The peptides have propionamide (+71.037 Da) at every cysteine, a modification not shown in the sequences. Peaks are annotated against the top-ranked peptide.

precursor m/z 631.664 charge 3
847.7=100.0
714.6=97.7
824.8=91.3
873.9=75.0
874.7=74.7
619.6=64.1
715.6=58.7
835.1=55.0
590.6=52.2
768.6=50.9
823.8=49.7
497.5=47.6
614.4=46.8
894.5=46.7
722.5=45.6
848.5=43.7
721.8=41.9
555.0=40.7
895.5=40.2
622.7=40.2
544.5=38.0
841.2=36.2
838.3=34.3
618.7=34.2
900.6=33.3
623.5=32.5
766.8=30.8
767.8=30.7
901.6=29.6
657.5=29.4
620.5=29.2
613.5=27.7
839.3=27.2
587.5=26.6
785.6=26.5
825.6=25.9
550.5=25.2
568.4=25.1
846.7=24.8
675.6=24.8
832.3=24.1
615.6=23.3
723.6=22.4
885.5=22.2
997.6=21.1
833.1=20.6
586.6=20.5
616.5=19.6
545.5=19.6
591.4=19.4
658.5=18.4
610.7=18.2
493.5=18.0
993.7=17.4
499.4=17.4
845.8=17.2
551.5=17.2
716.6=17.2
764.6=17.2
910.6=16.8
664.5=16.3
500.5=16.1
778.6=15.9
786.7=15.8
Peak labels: y5 (544.5) | y6 +I (657.5) | y7 +G (714.6) | y8 +A (785.6) | y9 +D (900.6) | y16 2+ (841.2) | b8 (894.5) | b9 2+ +V (497.5) | b10 2+ +D (555.0) | b11 2+ +A (590.6) | b13 2+ +GI (675.6) | b16 2+ +NAL (824.8) | b17 2+ +V (873.9) | y7 isotope (715.6) | y8 isotope (786.7)
Peptide call: IVN(+0.98)M(+15.99)NYAAVDAGINALVK - 0.45 or IVNM(+15.99)N(+0.98)YAAVDAGINALVK - 0.40
Same sequence; the site is what is uncertain.
Source protein: Pyruvate:ferredoxin oxidoreductase (pfo, Q183B6)
Residues: 596-613
Organism: Clostridioides difficile
Observed mass: 1891.970 Da

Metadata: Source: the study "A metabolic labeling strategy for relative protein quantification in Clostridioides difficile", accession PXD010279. The sample analysed here came from Clostridioides difficile 630. Experimental condition: strain: 630Δerm; material: cells; extract: cytosolic protein fraction; medium: brain heart infusion (BHI) complex medium; time: late exponential phase; internal standard: 15N-labelled cells grown on 15N-CDCM. Proteolysis was carried out with trypsin. Peptides were fragmented with CID and the spectra were recorded on LTQ Orbitrap Velos. Fragment m/z values are accurate only to about 0.5.